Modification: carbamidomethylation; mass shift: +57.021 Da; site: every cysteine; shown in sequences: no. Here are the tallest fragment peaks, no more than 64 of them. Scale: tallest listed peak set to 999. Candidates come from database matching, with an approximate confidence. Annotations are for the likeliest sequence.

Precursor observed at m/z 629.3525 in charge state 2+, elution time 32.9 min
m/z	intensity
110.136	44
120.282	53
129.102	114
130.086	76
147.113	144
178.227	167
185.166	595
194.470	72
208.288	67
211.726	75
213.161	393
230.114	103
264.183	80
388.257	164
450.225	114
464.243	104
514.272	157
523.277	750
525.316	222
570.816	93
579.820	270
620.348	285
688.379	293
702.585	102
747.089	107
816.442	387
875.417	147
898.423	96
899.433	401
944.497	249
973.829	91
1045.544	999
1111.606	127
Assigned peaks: 147.113 [y(1)]; 388.257 [y(3)]; 525.316 [y(4)]; 688.379 [y(5)]; 816.442 [y(6)]; 944.497 [y(7)]; 1045.544 [y(8)]; 523.277 [y(8)²⁺]; 579.820 [y(9)²⁺]; 213.161 [b(2)]; 1111.606 [b(9)]; 129.102 [y(1)-H2O]; 130.086 [y(1)-NH3]; 464.243 [y(7)-NH3²⁺]; 514.272 [y(8)-H2O²⁺]; 570.816 [y(9)-H2O²⁺]; 185.166 [a(2)]; 620.348 [precursor-H2O²⁺]; 230.114 [int TQ]
First choice: VLTQQYHQLK
Probability: 0.99
Theoretical neutral mass: 1256.6877 Da
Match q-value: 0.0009
Termini: one end was not made by the enzyme
Stretches of unproven order: Q8-L9

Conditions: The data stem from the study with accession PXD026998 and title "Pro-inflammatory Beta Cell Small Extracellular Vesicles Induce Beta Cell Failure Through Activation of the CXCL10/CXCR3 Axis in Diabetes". The analysed material came from Mus musculus. Conditions of this sample: strain: MIN6; material: small extracellular vesicles from beta cells. Protease used: trypsin. Spectra were acquired by HCD fragmentation; the instrument was Orbitrap Fusion Lumos.